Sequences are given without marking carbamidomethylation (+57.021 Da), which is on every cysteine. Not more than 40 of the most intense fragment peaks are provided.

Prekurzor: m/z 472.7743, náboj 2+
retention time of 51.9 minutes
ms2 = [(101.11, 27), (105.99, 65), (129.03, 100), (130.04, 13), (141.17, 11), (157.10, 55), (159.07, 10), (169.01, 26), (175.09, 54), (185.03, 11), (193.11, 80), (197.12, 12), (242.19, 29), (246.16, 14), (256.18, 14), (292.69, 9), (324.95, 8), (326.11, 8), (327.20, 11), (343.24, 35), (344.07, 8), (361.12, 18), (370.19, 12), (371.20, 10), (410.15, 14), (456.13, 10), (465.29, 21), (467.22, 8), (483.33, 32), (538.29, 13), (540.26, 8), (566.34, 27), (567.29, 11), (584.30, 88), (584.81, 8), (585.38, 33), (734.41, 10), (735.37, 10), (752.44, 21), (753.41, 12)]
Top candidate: GALKLTPASS [almost certain, 99%]
Modifications: none
Elemental formula: C41H73N11O14
Precursor mass error: +0.2 ppm
Intensity explained: 63%
Bonds covered: 7 of 9
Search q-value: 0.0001
Protein: BPI fold-containing family B member 1 (Bpifb1, Q61114)
Position in protein: 465-474
Organism: Mus musculus
Assigned peaks: 101.11 a2, 105.99 y1, 129.03 b2, 175.09 y2-18, 193.11 y2, 242.19 b3, 292.69 b6(2+), 361.12 y4, 370.19 b4, 465.29 b5-18, 483.33 b5, 566.34 b6-18, 584.30 b6, 734.41 b8-18, 735.37 b8-17, 752.44 b8, 753.41 b8 isotope

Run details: Species: Mus musculus. Protease for the digest: trypsin. Fragment tolerance: 0.5 m/z.